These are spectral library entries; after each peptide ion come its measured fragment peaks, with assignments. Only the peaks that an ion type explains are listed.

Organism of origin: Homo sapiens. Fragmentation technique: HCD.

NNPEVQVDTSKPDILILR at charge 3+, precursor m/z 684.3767
175.119	13	y1
199.108	14	int(PE-CO)
201.098	9	a2
212.066	36	b2-NH3
216.134	6	int(SK)
227.102	29	int(PE)
228.135	10	int(VQ)
229.093	36	b2
309.119	10	b3-NH3
326.171	18	int(PEV)
401.287	4	y3
420.271	7	y7++
438.162	9	b4-NH3
454.230	13	int(PEVQ)
514.371	8	y4
553.296	9	int(PEVQV)
578.356	10	y10++
608.345	44	y16+++
627.454	18	y5
635.874	14	y11++
668.325	6	int(PEVQVD)
740.429	7	y13-H2O++
740.924	19	y13-NH3++
749.436	30	y13++
798.969	45	y14++
839.534	73	y7
854.483	6	y15-H2O++
863.493	18	y15++
903.006	5	y16-H2O++
912.017	100	y16++
967.633	6	y8
1054.665	13	y9
1155.708	12	y10
1270.734	20	y11
1369.800	11	y12
How sure: very strong